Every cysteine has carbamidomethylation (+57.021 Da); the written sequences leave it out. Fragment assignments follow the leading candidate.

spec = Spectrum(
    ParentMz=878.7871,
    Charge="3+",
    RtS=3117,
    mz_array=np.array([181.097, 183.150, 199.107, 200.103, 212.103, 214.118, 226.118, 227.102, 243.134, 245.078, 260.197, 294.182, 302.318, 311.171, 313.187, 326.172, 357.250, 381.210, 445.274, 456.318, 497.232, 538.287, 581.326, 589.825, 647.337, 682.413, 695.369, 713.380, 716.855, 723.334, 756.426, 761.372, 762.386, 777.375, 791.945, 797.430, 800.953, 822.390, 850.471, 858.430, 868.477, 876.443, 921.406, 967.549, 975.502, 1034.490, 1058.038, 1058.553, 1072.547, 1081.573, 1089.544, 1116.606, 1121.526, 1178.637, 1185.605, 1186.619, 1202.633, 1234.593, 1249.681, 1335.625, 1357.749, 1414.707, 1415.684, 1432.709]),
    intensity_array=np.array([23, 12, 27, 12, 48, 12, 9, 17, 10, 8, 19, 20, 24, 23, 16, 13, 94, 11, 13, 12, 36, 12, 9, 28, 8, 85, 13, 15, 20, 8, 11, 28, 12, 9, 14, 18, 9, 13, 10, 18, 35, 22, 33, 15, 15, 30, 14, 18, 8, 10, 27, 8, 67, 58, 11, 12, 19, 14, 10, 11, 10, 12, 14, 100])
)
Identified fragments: 200.10 -> b2, 260.20 -> y2, 313.19 -> b3, 445.27 -> y4, 538.29 -> b5-NH3, 647.34 -> y6, 695.37 -> b7-H2O, 713.38 -> b7, 716.86 -> y13²⁺, 761.37 -> y7, 858.43 -> b8-H2O, 876.44 -> b8, 921.41 -> y8, 975.50 -> b9, 1034.49 -> y9, 1072.55 -> b10-NH3, 1089.54 -> b10, 1121.53 -> y10, 1185.61 -> b11-NH3, 1186.62 -> b11-NH3 13C, 1202.63 -> b11, 1234.59 -> y11, 1414.71 -> y13-H2O, 1415.68 -> y13-NH3, 1432.71 -> y13
Candidates:
1) QAILEASYVNIPTISLCNSDANLK | 0.99
Molecular formula: C114H188N30O39S
Monoisotopic mass: 2633.3371 Da
Explained intensity: 41%
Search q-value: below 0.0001
Protein's organism: Giardia duodenalis
Precursor neutral mass: 2633.339 Da
Residues the ladder does not order: Q1-A2, L4-S7, P12-T13, S19-D20, A21-N22, L23-K24

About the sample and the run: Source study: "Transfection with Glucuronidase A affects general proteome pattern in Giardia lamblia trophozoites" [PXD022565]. Taxon: Giardia duodenalis assemblage B. Experimental condition: strain: WBC6; material: trophozoites; genotype: wild type (untransfected); medium: modified TYI-S-33. Digested with trypsin. Note that the data were acquired on Q Exactive HF with HCD fragmentation.